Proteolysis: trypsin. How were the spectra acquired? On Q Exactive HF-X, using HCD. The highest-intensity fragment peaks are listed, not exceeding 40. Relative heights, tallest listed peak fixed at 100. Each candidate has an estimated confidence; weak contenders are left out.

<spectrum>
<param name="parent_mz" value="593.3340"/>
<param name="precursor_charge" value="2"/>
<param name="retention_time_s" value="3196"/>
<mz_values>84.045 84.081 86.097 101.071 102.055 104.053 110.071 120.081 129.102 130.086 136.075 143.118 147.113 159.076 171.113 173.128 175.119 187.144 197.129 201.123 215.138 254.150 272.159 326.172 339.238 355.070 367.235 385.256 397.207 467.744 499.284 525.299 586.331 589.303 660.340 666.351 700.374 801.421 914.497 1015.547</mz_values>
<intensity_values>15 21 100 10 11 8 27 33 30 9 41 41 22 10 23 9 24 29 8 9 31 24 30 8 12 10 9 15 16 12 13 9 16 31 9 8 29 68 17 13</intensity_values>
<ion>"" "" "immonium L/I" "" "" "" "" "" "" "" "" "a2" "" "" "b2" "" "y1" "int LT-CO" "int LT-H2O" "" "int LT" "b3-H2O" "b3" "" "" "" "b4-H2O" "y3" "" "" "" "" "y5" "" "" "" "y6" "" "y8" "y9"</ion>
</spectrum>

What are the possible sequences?
GLTLTNSNPIR (confidence 99%)

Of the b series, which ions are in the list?
b2 and b3.

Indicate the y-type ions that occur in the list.
y1, y3, y5, y6, y8 and y9.